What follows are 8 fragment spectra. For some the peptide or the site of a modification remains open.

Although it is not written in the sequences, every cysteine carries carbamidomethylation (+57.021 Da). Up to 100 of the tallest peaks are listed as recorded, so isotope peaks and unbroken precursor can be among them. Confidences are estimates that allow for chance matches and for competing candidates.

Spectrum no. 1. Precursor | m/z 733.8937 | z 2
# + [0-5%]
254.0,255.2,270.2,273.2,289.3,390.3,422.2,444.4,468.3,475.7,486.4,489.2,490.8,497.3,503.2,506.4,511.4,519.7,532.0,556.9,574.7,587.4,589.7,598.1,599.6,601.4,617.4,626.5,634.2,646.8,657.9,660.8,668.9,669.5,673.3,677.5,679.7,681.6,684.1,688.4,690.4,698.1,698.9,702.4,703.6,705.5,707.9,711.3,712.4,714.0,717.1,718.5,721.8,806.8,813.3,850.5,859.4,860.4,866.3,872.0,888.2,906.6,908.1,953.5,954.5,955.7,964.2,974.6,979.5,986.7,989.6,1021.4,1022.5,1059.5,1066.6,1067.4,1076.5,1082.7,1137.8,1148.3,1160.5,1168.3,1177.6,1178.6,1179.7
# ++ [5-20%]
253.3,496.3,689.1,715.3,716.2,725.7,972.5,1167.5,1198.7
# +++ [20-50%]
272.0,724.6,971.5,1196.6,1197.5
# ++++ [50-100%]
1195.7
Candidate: LRPEPCISLEPR
Posterior probability: 99%
Calculated mass: 1465.7711 Da
Assignments: 253.3 = b2-NH3, 270.2 = b2, 272.0 = y2, 468.3 = a4, 486.4 = y8^2, 496.3 = b4, 601.4 = y5, 677.5 = y11^2, 724.6 = prec-H2O^2, 866.3 = b7, 971.5 = y8, 972.5 = y8 isotope, 1066.6 = b9, 1067.4 = b9 isotope, 1177.6 = b10-H2O, 1178.6 = b10-NH3, 1179.7 = b10-NH3 isotope, 1195.7 = b10, 1196.6 = b10 isotope

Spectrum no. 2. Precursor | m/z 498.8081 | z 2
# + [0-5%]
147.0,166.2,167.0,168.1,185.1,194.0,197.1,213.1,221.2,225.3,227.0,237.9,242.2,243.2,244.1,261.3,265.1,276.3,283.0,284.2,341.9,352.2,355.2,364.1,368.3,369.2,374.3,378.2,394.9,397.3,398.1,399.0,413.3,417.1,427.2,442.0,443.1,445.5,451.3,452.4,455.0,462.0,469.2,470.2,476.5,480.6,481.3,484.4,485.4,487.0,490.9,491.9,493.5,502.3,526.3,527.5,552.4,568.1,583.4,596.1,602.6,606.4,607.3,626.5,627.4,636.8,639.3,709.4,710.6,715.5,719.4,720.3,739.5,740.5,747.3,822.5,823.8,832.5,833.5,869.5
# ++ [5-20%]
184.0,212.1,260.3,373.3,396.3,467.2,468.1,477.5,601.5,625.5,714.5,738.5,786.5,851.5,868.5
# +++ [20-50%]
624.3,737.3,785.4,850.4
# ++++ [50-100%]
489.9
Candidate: SLFYLLLK
Posterior probability: 40%
Other contenders: GNLP[+15.9949]LLLP[+15.9949]K 20%; RRHSSILK 5%
Assignments under the best match: 147.0 = y1, 242.2 = y2-H2O, 260.3 = y2, 373.3 = y3, 374.3 = y3 isotope, 489.9 = prec-H2O^2, 624.3 = b5, 625.5 = b5 isotope, 719.4 = b6-H2O, 720.3 = b6-H2O isotope, 737.3 = b6, 738.5 = b6 isotope, 832.5 = b7-H2O, 833.5 = b7-H2O isotope, 850.4 = b7, 851.5 = b7 isotope

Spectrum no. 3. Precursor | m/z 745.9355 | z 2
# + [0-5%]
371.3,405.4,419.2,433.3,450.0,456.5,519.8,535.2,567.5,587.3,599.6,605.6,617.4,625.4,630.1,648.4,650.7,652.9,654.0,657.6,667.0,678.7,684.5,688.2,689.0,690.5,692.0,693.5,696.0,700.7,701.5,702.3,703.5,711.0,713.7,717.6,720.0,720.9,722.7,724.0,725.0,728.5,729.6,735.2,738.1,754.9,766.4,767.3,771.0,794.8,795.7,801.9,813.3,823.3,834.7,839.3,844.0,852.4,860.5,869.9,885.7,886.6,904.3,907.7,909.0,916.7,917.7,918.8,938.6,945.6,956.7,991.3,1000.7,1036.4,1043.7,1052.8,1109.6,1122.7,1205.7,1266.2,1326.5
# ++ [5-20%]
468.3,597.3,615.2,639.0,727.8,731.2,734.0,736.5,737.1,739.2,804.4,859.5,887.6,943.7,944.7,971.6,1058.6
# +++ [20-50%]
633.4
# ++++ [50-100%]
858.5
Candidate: TLAFSIPILM[+15.9949]QLK
Posterior probability: 99%
Calculated mass: 1489.8578 Da
Assignments: 433.3 = b4, 535.2 = y4, 615.2 = b6-H2O, 633.4 = b6, 648.4 = y5, 737.1 = prec-H2O^2, 858.5 = y7, 859.5 = y7 isotope, 938.6 = b9-H2O, 956.7 = b9, 971.6 = y8, 1058.6 = y9, 1205.7 = y10

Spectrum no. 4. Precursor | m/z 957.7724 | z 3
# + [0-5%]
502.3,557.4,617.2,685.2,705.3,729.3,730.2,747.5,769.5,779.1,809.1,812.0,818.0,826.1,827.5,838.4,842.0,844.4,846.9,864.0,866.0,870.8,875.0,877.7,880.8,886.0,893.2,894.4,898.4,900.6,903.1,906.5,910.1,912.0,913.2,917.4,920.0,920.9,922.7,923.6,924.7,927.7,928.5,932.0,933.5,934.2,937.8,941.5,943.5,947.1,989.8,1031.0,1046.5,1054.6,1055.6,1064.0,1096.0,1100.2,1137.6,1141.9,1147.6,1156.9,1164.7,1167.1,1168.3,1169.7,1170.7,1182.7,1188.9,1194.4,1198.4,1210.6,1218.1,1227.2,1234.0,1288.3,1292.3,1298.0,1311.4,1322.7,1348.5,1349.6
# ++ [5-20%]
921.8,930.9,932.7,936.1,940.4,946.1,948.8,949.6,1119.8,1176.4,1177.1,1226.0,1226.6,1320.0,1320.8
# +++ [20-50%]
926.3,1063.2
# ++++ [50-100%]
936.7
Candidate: unassigned

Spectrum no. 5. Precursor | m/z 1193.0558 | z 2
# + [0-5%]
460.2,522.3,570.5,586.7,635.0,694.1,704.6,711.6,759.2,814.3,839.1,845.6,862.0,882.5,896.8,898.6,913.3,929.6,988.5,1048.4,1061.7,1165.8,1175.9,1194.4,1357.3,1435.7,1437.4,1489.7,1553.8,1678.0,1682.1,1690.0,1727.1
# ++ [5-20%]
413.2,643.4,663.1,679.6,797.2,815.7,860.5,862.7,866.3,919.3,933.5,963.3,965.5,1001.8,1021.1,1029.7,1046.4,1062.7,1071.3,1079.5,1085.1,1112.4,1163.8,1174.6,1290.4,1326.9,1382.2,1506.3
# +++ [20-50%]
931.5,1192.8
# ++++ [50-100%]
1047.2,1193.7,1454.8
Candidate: [-17.0265]-CTTDENKVPYFNAPVYLENK
Posterior probability: 99%
Calculated mass: 2384.0995 Da
Assignments: 679.6 = y11^2, 814.3 = b7-H2O, 845.6 = y7-NH3, 862.7 = y7, 898.6 = y15^2, 913.3 = b8-H2O, 931.5 = b8, 933.5 = y8, 963.3 = y16^2, 1029.7 = y9-H2O, 1071.3 = y18^2, 1174.6 = b10-NH3, 1435.7 = b12-NH3, 1454.8 = y12, 1553.8 = y13, 1682.1 = y14

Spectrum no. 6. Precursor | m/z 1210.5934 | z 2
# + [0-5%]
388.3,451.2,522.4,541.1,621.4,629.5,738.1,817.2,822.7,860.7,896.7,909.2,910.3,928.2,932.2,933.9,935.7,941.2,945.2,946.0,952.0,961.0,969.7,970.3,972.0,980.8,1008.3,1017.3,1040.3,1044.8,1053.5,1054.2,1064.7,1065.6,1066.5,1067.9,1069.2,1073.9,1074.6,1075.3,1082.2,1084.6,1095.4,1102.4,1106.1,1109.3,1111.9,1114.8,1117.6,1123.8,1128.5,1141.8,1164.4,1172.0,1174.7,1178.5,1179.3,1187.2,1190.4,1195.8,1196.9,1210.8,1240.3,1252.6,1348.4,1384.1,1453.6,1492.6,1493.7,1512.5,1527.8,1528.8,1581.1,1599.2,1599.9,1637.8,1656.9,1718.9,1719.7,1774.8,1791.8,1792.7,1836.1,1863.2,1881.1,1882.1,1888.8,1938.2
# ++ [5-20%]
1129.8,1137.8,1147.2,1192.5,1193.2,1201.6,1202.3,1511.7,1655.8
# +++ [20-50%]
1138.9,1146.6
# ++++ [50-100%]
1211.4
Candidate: GSP[+15.9949]GPAGPKGSP[+15.9949]GEAGRP[+15.9949]GEAGLP[+15.9949]GAK
Posterior probability: 95%
Calculated mass: 2419.1728 Da
Assignments: 388.3 = y4, 629.5 = y7, 896.7 = b20^2, 941.2 = y20^2, 969.7 = y21^2, 1017.3 = b23^2, 1053.5 = y23^2, 1082.2 = y24^2, 1084.6 = y11, 1129.8 = y25-H2O^2, 1137.8 = b26^2, 1138.9 = y25^2, 1190.4 = b14-H2O, 1201.6 = prec-H2O^2, 1492.6 = b17, 1511.7 = y16, 1512.5 = y16 isotope, 1637.8 = y18-H2O, 1655.8 = y18, 1656.9 = y18 isotope, 1774.8 = b20-NH3, 1791.8 = b20, 1792.7 = b20 isotope, 1938.2 = y21

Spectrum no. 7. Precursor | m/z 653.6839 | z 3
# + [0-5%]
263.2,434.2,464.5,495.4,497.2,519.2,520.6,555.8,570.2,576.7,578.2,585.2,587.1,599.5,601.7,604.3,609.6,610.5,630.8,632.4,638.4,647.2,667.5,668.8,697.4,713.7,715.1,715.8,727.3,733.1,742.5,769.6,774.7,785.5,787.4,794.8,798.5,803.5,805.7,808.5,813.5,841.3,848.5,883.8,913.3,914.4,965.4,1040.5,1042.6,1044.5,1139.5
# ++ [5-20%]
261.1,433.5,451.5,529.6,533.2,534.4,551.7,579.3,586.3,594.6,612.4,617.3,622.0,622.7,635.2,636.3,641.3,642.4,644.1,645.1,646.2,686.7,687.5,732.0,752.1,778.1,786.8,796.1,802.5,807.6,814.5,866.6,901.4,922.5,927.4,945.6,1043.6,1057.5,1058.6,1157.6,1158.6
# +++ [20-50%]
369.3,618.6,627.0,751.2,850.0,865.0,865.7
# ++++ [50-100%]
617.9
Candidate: FLATTPNSLLVSWQP[+15.9949]P[+15.9949]R
Posterior probability: 98%
Calculated mass: 1958.0262 Da
Assignments: 261.1 = b2, 534.4 = b5, 579.3 = b11^2, 622.7 = b12^2, 802.5 = y6, 803.5 = y6 isotope, 814.5 = y14^2, 850.0 = y15^2, 901.4 = y7, 945.6 = b9, 1058.6 = b10, 1157.6 = b11, 1158.6 = b11 isotope

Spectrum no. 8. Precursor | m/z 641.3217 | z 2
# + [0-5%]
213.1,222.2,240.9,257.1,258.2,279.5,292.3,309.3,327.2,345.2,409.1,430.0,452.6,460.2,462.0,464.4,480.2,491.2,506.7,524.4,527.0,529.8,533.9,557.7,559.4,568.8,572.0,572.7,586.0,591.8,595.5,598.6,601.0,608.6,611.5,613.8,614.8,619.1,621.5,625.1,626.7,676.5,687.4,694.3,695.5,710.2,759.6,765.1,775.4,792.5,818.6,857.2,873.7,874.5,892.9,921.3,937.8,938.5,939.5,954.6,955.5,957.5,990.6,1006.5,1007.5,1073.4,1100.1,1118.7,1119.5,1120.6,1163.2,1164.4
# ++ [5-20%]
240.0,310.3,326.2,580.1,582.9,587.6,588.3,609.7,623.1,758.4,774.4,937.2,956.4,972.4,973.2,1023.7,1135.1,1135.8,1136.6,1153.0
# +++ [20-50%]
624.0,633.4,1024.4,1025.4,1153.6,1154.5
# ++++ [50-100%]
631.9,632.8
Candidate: KESYSVYVYK[+15.9949]
Posterior probability: 99%
Calculated mass: 1280.6289 Da
Assignments: 258.2 = b2, 326.2 = y2, 345.2 = b3, 491.2 = b4-NH3, 588.3 = y4, 632.8 = prec-H2O^2, 687.4 = y5, 694.3 = b6, 774.4 = y6, 775.4 = y6 isotope, 938.5 = b8-H2O, 956.4 = b8, 957.5 = b8 isotope, 1006.5 = y8-H2O, 1024.4 = y8, 1025.4 = y8 isotope, 1153.6 = y9, 1154.5 = y9 isotope

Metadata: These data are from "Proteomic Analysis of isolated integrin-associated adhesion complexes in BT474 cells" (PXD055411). The origin of the sample is Homo sapiens. For these measurements the instrument was LTQ FT. The fragment scans are low resolution (about ±0.5 m/z).